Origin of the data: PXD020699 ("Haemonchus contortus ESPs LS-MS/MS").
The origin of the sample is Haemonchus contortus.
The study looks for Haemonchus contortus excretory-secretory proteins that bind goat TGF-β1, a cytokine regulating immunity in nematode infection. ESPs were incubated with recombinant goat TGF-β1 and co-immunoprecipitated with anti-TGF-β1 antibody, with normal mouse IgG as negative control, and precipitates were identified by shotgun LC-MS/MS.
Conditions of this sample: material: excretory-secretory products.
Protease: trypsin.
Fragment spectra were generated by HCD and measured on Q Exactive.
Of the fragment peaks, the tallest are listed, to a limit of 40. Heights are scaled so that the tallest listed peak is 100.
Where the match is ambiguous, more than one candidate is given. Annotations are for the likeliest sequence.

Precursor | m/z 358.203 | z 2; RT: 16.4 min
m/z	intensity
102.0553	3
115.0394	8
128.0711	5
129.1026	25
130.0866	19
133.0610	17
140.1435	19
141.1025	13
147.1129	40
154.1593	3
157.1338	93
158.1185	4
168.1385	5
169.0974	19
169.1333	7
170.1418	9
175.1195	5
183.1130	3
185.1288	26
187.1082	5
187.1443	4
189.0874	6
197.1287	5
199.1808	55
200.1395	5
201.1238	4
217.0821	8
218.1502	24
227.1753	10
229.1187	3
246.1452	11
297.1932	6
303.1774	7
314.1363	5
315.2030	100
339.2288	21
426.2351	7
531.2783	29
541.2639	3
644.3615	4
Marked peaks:
immonium E: 102.0553
y1-H2O: 129.1026
y1-NH3: 130.0866
internal-PA-CO: 141.1025
y1: 147.1129
a2: 157.1338
internal-PA: 169.0974
b2: 185.1288
internal-SE-CO: 189.0874
y2-H2O: 200.1395
y2-NH3: 201.1238
internal-SE: 217.0821
y2: 218.1502
y3-H2O: 297.1932
internal-SEP: 314.1363
y3: 315.2030
y4-H2O: 426.2351
y5: 531.2783
y6: 644.3615
Best hit: ALSEPAK
Match confidence: 99%
Chemical formula: C31H54N8O11
Monoisotopic mass: 714.3912 Da
Intensity explained: 68%
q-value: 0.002
Protein match: Fatty-acid and retinol-binding protein 1 (A0A7I4YHU8)
Species: Haemonchus contortus
Measured neutral mass: 714.391 Da
Residues the ladder does not order: S3-E4